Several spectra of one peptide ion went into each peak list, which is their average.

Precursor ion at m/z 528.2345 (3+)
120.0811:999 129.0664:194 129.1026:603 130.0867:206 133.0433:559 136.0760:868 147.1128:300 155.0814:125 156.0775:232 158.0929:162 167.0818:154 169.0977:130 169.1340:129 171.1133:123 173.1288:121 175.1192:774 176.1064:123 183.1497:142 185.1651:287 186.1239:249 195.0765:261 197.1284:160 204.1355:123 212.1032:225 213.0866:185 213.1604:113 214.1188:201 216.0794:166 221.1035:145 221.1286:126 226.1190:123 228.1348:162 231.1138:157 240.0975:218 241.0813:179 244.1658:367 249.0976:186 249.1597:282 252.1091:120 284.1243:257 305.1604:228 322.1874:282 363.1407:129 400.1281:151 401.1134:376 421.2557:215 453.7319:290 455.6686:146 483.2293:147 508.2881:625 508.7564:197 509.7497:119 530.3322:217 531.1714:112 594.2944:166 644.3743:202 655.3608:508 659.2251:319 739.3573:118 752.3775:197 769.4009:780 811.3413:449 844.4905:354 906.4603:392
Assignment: QEC[+57.0215]MQHNFSVFR (firm, 99%)
Backbone bonds with an ion: 7 of 11
Taxon: Escherichia coli
Ion assignments:
120.0811 999 F immonium
129.0664 194 ?
129.1026 603 ?
130.0867 206 ?
133.0433 559 C(cam) immonium
136.0760 868 ?
147.1128 300 ?
155.0814 125 ?
156.0775 232 ?
158.0929 162 y1-NH3
167.0818 154 ?
169.0977 130 ?
169.1340 129 ?
171.1133 123 ?
173.1288 121 ?
175.1192 774 y1
176.1064 123 ?
183.1497 142 ?
185.1651 287 ?
186.1239 249 ?
195.0765 261 ?
197.1284 160 ?
204.1355 123 ?
212.1032 225 ?
213.0866 185 ?
213.1604 113 ?
214.1188 201 ?
216.0794 166 ?
221.1035 145 ?
221.1286 126 ?
226.1190 123 ?
228.1348 162 ?
231.1138 157 ?
240.0975 218 b2-H2O
241.0813 179 b2-NH3
244.1658 367 ?
249.0976 186 ?
249.1597 282 ?
252.1091 120 int HN
284.1243 257 ?
305.1604 228 y2-NH3
322.1874 282 y2
363.1407 129 ?
400.1281 151 b3-H2O
401.1134 376 b3-NH3
421.2557 215 y3
453.7319 290 y7++
455.6686 146 b7-H2O++
483.2293 147 ?
508.2881 625 y4
508.7564 197 y8-H2O++
509.7497 119 ?
530.3322 217 ?
531.1714 112 b4-H2O
594.2944 166 ?
644.3743 202 ?
655.3608 508 y5
659.2251 319 b5-H2O
739.3573 118 ?
752.3775 197 y6-NH3
769.4009 780 y6
811.3413 449 ?
844.4905 354 ?
906.4603 392 y7

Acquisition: Species: Escherichia coli. Fragmentation mode: HCD.